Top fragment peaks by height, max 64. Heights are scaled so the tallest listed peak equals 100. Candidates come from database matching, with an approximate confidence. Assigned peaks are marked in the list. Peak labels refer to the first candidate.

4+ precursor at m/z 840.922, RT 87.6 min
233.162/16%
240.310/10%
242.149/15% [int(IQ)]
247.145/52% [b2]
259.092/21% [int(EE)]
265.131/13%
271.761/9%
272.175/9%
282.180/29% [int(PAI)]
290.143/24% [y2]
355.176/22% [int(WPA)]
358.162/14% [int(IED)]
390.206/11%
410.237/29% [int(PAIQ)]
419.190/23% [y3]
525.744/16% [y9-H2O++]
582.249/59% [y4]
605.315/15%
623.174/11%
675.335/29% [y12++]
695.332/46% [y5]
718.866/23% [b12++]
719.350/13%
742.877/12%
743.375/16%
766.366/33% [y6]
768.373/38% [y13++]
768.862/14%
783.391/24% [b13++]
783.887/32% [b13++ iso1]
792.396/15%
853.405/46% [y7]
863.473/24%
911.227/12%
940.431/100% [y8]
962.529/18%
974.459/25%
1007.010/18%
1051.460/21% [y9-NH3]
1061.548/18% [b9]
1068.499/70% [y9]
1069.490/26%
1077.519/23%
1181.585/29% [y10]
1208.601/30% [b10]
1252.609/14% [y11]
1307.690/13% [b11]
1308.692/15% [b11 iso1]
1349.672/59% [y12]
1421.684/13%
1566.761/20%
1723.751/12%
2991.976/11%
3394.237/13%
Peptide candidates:
1. VFIEDISKEFVEEFIWPAIQSSALYEDR - high, 99%
Modifications: none
Cleavages seen: 18 of 27
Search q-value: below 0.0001
Neutral mass: 3359.659 Da

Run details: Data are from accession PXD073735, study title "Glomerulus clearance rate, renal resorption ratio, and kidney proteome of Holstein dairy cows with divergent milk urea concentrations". Material from Bos taurus was analysed. Conditions of this sample: strain: German Holstein; material: kidney cortex and medulla; medium: total mixed ration, 15% crude protein. The protease here was trypsin. Analysis was carried out on Q Exactive HF.